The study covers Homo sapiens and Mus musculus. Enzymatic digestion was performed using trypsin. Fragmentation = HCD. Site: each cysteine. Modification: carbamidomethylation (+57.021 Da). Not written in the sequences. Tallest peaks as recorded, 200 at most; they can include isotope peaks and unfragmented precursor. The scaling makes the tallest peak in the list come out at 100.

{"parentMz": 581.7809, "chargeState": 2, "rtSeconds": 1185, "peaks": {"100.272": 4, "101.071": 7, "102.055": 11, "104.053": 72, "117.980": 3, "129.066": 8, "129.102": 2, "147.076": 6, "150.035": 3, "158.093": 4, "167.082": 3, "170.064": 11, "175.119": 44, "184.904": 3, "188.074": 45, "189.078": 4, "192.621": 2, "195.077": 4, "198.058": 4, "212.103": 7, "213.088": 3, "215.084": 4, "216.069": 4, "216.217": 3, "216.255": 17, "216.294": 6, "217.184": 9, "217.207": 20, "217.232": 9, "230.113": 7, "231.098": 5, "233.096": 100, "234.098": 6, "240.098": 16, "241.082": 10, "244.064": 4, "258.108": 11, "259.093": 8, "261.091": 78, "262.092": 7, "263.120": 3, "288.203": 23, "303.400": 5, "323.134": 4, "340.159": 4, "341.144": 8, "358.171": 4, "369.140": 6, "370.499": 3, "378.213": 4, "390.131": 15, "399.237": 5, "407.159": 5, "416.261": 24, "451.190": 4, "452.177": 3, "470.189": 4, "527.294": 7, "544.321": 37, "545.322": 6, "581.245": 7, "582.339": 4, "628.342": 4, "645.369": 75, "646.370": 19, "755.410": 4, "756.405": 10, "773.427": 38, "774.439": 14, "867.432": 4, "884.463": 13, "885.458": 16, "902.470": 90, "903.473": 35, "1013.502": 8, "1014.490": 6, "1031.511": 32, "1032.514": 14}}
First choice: MEEQTQQIR 99%
Precursor mass error: +2.1 ppm; Intensity explained: 76%; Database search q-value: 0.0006; Precursor neutral mass: 1161.547 Da; Order taken from the database: none
Fragment matches:
175.119	y_1
288.203	y_2
416.261	y_3
544.321	y_4
645.369	y_5
773.427	y_6
902.470	y_7
1031.511	y_8
261.091	b_2
390.131	b_3
158.093	y_1-17
399.237	y_3-17
527.294	y_4-17
628.342	y_5-17
755.410	y_6-18
756.405	y_6-17
378.213	y_6-18^2+
884.463	y_7-18
1013.502	y_8-18
1014.490	y_8-17
233.096	a_2
212.103	internal QT-18
230.113	internal QT
231.098	internal EE-28
240.098	internal EQ-18
241.082	internal EE-18
258.108	internal EQ
259.093	internal EE
340.159	internal QTQ-18
358.171	internal QTQ
101.071	immonium Q
102.055	immonium E
104.053	immonium M
234.098	a_2 13C
262.092	b_2 13C
545.322	y_4 13C
646.370	y_5 13C
903.473	y_7 13C
1032.514	y_8 13C